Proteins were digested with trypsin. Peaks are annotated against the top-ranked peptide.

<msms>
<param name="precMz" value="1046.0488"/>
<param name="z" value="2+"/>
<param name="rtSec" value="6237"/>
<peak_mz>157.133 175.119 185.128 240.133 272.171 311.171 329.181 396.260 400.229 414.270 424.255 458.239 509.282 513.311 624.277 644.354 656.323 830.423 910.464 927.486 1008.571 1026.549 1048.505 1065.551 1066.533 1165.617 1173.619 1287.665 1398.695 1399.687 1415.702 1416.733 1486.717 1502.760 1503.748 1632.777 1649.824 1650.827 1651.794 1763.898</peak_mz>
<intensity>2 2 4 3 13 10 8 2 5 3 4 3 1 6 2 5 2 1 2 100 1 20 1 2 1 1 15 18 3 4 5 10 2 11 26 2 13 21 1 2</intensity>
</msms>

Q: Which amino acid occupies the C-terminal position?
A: Arginine, written R.

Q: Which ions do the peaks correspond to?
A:
927.486,y7
1650.827,y13 13C
1026.549,y8
1287.665,y10
1173.619,y9
1649.824,y13
272.171,y2
1502.760,y12
311.171,b4-H2O
329.181,b4
513.311,y4
400.229,y3
644.354,y5
185.128,b2
424.255,b5-H2O
1399.687,y11-NH3 13C
458.239,int(NFVP)
1398.695,y11-NH3
157.133,a2
175.119,y1
910.464,y7-NH3
656.323,int(PWMLQ)
1632.777,y13-NH3
830.423,y6
1048.505,b10-NH3

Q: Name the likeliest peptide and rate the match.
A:
* ALGSIFSQNFVPWMLQPR	very strong, 99%

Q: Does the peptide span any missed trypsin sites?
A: There are none.

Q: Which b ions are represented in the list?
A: b2 and b4.

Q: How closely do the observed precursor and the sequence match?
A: Calculation gives m/z 1046.0459, hence an error of +2.8 ppm.

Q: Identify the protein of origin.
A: Beta-hexosaminidase (SMACR_04610, A0A8S9A4X4), residues 77 to 94.